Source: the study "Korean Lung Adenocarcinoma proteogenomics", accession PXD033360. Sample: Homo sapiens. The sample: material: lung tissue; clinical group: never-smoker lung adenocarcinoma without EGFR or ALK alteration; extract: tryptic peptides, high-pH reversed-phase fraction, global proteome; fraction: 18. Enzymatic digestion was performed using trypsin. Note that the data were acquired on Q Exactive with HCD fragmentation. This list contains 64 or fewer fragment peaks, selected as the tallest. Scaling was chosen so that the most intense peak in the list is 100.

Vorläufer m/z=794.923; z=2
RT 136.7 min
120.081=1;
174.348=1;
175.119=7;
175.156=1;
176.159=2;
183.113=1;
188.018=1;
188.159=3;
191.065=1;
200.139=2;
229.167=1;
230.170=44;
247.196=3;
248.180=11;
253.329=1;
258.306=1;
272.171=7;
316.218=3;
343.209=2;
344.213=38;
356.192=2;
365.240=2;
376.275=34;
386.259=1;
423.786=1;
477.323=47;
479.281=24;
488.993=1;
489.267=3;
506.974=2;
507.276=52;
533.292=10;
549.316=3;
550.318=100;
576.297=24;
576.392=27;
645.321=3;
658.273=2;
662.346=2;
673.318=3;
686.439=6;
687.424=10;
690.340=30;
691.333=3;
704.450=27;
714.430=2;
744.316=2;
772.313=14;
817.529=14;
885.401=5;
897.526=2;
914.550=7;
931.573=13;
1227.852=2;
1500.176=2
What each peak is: y1 376.275; y2 477.323; y3 576.392; y4 704.450; y5 817.529; y6 931.573; b1 344.213; b2 507.276; b3 658.273; b4 772.313; b5 885.401; y4-H2O 686.439; y4-NH3 687.424; y6-NH3 914.550; b2-H2O 489.267; a1 316.218; a2 479.281; a4 744.316; NIQ internal 356.192; tag ion 230.170
Proposed peptide: (+229.16)-NYC(+47.98)NIQVTK(+229.16) (0.90)
Calculated monoisotopic mass: 1587.8332 Da
Share of listed intensity explained: 61%
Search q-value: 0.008
Neutral mass: 1587.831 Da